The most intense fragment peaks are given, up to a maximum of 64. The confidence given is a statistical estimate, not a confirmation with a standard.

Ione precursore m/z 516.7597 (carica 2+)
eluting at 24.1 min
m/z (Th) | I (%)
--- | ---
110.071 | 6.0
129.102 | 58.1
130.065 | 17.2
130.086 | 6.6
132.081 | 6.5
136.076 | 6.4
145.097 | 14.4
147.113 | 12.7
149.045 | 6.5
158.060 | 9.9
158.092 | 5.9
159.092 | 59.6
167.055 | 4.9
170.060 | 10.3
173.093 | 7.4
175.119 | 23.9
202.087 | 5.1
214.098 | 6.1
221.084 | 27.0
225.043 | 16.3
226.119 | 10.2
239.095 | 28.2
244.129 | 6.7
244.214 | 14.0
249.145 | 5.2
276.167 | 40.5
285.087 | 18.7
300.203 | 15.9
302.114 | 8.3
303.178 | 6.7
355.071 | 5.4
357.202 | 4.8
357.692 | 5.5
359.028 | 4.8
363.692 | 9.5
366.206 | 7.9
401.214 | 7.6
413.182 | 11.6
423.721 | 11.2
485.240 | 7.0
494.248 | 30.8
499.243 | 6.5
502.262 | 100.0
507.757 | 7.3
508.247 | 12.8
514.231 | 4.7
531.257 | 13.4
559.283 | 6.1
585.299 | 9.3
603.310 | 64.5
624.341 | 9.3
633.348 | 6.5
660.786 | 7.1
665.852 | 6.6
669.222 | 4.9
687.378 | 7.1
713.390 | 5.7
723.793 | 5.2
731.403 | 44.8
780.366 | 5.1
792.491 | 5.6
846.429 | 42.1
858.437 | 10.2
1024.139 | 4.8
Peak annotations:
- 158.092: y_1-NH3
- 159.092: Imm-W
- 175.119: y_1
- 244.129: int. DK
- 276.167: y_2
- 302.114: b_2
- 357.202: y_6-H2O^2
- 357.692: y_6-NH3^2
- 366.206: y_6^2
- 413.182: b_3-NH3
- 423.721: y_7^2
- 485.240: y_4-NH3
- 502.262: y_4
- 507.757: precursor-H2O^2
- 508.247: precursor-NH3^2
- 514.231: b_4-NH3
- 531.257: b_4
- 585.299: y_5-H2O
- 603.310: y_5
- 713.390: y_6-H2O
- 731.403: y_6
- 846.429: y_7
Suggested sequence: WDKTPETR
Confidence: 99%
Molecular formula: C45H69N13O15 | Share of listed intensity explained: 52% | Bonds covered: 6 of 7 | From protein: Phosphoglucomutase/phosphomannomutase family protein (EHI_185280, C4M3Z6) | Position in protein: 25-32 | Stretches of unproven order: P5-E6

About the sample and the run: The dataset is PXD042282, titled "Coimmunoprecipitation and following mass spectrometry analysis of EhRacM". Species sampled: Entamoeba histolytica HM-1:IMSS. The sample: strain: HM-1:IMSS; material: trophozoites; genotype: empty vector (pEhEx-HA mock); treatment: DSP crosslinking; medium: BIS medium; extract: anti-HA co-immunoprecipitation eluate. For digestion, trypsin was used. The instrument used was Orbitrap Fusion Lumos.